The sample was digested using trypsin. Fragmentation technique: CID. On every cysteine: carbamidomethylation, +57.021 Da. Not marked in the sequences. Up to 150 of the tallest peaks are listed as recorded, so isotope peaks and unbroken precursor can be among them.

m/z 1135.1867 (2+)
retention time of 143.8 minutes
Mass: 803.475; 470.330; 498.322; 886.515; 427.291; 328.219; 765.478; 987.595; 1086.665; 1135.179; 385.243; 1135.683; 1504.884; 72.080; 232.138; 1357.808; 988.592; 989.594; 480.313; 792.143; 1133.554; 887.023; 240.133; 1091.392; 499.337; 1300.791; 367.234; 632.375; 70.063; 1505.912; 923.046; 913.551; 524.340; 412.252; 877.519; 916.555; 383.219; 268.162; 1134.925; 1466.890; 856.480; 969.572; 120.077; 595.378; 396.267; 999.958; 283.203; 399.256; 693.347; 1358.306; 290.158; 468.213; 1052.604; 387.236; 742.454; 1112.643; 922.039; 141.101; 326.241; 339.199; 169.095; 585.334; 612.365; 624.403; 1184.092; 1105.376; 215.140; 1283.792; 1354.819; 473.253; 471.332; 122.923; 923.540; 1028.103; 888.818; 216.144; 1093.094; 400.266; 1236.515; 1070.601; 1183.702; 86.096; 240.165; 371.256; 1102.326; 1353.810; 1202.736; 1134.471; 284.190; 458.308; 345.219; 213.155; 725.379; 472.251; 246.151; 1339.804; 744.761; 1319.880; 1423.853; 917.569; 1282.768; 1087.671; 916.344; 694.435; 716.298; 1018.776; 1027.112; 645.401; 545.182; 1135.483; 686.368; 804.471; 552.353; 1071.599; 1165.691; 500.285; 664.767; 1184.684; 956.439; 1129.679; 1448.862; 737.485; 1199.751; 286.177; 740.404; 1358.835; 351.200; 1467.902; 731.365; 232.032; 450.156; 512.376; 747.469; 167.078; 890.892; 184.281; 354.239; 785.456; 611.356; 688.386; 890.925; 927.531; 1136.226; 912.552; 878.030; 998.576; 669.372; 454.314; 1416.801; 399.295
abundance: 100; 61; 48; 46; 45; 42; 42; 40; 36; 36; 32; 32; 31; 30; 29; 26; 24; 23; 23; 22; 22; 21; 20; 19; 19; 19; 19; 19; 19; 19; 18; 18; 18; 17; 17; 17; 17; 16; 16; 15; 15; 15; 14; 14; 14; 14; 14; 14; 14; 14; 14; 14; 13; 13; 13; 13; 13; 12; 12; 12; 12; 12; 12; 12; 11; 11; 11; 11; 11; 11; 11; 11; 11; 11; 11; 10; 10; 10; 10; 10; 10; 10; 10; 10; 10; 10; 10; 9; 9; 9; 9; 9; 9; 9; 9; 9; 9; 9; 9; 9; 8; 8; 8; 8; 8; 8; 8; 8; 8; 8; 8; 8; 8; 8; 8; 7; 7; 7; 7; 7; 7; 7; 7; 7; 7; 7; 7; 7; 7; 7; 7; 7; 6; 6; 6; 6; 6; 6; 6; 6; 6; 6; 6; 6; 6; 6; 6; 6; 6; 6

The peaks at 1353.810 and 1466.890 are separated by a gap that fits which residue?
Observed 113.080, residue mass 113.084, matched to leucine or isoleucine (L/I).

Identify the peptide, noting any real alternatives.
{"TLLVAPAVFGTLVAIPTFLIGR": "99%"}

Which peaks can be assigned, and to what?
  232.14 y2
  345.22 y3
  458.31 y4
  803.48 y7
  916.56 y8
  987.60 y9
  1086.67 y10
  1199.75 y11
  1300.79 y12
  1357.81 y13
  1504.88 y14
  886.52 y17++
  922.04 y18++
  1028.10 y20++
  215.14 b2
  328.22 b3
  427.29 b4
  498.32 b5
  595.38 b6
  765.48 b8
  912.55 b9
  969.57 b10
  1070.60 b11
  1183.70 b12
  1282.77 b13
  1353.81 b14
  1466.89 b15
  785.46 y7-H2O
  1339.80 y13-H2O
  877.52 y17-H2O++
  480.31 b5-H2O
  747.47 b8-H2O
  1052.60 b11-H2O
  1165.69 b12-H2O
  1448.86 b15-H2O
  399.30 a4
  470.33 a5
  737.49 a8
  1135.18 prec++
  141.10 int. AP-CO
  169.10 int. AP
  240.13 int. APA
  268.16 int. VAP
  326.24 int. LLV
  339.20 int. VAPA
  385.24 int. TLVA
  472.25 int. PAVFG
  70.06 P immonium
  72.08 V immonium
  86.10 L/I immonium
  471.33 a5 iso1
  804.47 y7 iso1
  887.02 y17++ iso1
  988.59 y9 iso1
  989.59 y9 iso2
  1071.60 b11 iso1
  1087.67 y10 iso1
  1135.68 prec++ iso1
  1354.82 b14 iso1
  1467.90 b15 iso1

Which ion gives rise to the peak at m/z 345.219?
The identity of the m/z 345.219 peak is y3: the last 3 residues (IGR), charge 1+.

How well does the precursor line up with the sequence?
The deviation from the calculated m/z of 1135.1878 is -0.9 ppm.

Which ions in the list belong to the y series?
y2, y3, y4, y7, y8, y9, y10, y11, y12, y13, y14, y17, y18 and y20.